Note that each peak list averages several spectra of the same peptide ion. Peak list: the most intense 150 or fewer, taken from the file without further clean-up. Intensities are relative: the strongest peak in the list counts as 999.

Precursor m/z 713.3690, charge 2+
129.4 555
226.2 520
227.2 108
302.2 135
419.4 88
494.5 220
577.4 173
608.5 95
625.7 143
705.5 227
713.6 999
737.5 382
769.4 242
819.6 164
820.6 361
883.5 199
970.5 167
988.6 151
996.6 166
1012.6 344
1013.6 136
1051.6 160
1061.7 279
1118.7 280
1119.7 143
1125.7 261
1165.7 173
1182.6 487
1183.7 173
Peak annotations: 737.5 y7 | 1012.6 y9 +QM[Oxidation] | 1125.7 y10 +I | 883.5 b7 | 970.5 b8 +S | 1182.6 b10 +VL | 226.2 y2-18 | 1051.6 b9-18 | 1013.6 y9 isotope | 1183.7 b10 isotope
Top hit: WNIQM[Oxidation]GHSVLPK (99%)
Monoisotopic mass: 1424.7235 Da; Share of listed intensity explained: 38%; Bond coverage: 6 of 11; Stretches of unproven order: W1-N2, Q4-M5, G6-H7, V9-L10, P11-K12

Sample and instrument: Sample: Zea mays. Fragmentation by HCD. Fragments were measured at unit resolution, so match them within 0.5 m/z.